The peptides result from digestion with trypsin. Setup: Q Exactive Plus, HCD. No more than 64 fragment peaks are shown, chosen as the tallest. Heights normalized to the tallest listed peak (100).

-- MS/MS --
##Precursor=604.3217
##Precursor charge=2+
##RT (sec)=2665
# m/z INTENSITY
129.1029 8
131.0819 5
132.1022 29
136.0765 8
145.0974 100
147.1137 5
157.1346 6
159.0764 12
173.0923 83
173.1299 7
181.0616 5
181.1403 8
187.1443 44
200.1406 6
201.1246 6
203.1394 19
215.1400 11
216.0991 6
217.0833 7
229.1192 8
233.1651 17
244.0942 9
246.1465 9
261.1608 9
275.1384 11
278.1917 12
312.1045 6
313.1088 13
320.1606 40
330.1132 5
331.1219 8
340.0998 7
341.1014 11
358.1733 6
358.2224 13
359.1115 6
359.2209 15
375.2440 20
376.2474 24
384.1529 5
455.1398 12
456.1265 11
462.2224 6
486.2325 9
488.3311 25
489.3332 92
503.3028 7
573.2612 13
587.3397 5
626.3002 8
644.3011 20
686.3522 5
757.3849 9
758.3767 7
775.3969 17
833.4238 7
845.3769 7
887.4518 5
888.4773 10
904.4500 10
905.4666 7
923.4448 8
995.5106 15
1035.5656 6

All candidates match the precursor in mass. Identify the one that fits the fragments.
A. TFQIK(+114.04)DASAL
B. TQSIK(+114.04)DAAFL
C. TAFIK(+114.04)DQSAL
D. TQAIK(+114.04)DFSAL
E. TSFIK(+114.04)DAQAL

Choice C, TAFIK(+114.04)DQSAL.

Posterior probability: 99%
Annotated peaks: 132.1022 is y1, 145.0974 is a2, 173.0923 is b2, 203.1394 is y2, 320.1606 is b3, 486.2325 is int(K(+114.04)DQ), 573.2612 is int(K(+114.04)DQS), 757.3849 is y6-H2O, 758.3767 is y6-NH3, 775.3969 is y6, 888.4773 is y7